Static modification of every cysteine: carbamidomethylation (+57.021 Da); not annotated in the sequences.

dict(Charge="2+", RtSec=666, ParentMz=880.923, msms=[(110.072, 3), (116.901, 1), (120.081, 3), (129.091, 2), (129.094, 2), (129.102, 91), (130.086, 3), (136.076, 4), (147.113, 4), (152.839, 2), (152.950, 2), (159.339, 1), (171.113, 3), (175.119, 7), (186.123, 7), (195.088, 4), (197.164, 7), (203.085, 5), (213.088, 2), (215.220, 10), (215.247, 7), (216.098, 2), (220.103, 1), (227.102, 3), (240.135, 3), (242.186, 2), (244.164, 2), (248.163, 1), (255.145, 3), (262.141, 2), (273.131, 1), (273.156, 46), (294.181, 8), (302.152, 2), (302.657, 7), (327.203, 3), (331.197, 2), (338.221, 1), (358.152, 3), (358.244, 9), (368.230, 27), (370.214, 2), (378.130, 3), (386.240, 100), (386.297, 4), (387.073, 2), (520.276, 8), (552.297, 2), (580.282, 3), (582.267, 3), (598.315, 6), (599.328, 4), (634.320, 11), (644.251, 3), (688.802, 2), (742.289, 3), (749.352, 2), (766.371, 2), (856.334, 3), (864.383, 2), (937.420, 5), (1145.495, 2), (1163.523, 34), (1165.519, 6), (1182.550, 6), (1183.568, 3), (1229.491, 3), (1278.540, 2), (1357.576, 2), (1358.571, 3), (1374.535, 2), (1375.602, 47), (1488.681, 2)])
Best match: SGKIPDPESTDNPEFK (confidence 0.99)
Mods: none | Theoretical neutral mass: 1759.8265 Da | Bonds covered: 10 of 15 | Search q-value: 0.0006 | Protein match: Adenosylhomocysteinase (LOC100825651, A0A0Q3HJQ0) | Precursor neutral mass: 1759.831 Da
Peak labels: b4 (386.240) | y1-H2O (129.102) | y12 (1375.602) | b3 (273.156) | y10 (1163.523) | b4-H2O (368.230) | y5 (634.320) | a4 (358.244) | y2 (294.181) | y4 (520.276) | int GK (186.123) | b6 (598.315) | y8 (937.420) | y1 (147.113) | int PE (227.102) | b3-H2O (255.145) | imm F (120.081) | y12-NH3 (1358.571) | int PESTDN (644.251) | y1-NH3 (130.086) | y10++ (582.267) | y11 (1278.540) | y13 (1488.681) | int PD (213.088) | y6 (749.352) | int KI (242.186)

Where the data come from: Sample species: Brachypodium distachyon. The sample: material: leaf; health: healthy; extract: co-immunoprecipitation eluate, in-gel trypsin digest. Digestion enzyme: trypsin. Instrument: Q Exactive HF (fragmentation by HCD).